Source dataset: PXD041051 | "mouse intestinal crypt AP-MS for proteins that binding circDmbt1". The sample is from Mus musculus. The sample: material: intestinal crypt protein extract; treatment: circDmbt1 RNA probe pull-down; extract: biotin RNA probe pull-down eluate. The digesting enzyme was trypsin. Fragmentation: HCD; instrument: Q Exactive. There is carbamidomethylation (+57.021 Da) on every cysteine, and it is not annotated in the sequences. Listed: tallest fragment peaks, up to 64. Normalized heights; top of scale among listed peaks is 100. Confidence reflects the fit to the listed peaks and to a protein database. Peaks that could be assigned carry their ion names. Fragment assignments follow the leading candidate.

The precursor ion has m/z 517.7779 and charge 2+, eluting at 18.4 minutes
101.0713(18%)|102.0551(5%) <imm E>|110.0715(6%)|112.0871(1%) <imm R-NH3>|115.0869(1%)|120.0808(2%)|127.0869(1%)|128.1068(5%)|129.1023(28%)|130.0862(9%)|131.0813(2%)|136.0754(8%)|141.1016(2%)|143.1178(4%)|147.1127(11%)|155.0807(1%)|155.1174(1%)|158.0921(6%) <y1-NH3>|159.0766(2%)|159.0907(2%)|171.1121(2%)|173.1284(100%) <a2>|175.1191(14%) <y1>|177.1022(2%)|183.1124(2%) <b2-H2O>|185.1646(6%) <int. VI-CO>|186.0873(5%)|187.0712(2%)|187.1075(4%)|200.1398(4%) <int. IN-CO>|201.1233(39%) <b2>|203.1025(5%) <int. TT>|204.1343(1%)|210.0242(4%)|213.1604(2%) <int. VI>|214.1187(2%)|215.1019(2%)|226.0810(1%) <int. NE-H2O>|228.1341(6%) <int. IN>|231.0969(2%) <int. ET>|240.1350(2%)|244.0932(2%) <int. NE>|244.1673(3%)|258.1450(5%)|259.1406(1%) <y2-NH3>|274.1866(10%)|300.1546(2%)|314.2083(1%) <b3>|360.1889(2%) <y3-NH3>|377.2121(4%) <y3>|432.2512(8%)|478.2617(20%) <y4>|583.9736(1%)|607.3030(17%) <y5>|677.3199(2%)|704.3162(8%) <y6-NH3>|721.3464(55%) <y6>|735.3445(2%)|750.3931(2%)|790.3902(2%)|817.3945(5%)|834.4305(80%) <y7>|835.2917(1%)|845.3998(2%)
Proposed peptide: TVINETTTR (confidence 99%)
Mods: none
Molecular formula: C42H75N13O17
Monoisotopic mass: 1033.5404 Da
Explained intensity: 69%
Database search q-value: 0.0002
Taxon: Mus musculus
Order not fixed by the main ion series: T1-V2